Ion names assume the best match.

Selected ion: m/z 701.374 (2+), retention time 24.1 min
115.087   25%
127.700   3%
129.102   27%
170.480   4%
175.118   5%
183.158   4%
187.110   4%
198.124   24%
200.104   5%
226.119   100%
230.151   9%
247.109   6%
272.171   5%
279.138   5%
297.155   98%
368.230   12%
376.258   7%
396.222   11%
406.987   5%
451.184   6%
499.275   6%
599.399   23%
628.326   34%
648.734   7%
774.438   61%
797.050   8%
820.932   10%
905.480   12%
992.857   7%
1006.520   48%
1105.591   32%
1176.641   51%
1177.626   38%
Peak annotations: 376.258: y3 +TKK | 774.438: y7 | 905.480: y8 +M | 1006.520: y9 +T | 1105.591: y10 +V | 1176.641: y11 +A | 226.119: b2 +PQ | 297.155: b3 +A | 396.222: b4 +V | 628.326: b12++ | 129.102: y1-H2O | 198.124: a2 | 368.230: a4 | 200.104: int(QA) | 230.151: int(TK)
Plausible peptides: {"PQAVTMPATETKK": 0.99}
Monoisotopic mass: 1400.7334 Da; Explained intensity: 75%; Backbone bonds with an ion: 7 of 12; Source protein: Melanoma-associated antigen D2 (MAGED2, Q9UNF1); Location: 113-125; Protein's organism: Homo sapiens; Measured neutral mass: 1400.733 Da; Order not shown by the fragments: P1-Q2, P7-E10, T11-K12

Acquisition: Sample: Homo sapiens. Which fragmentation method? HCD.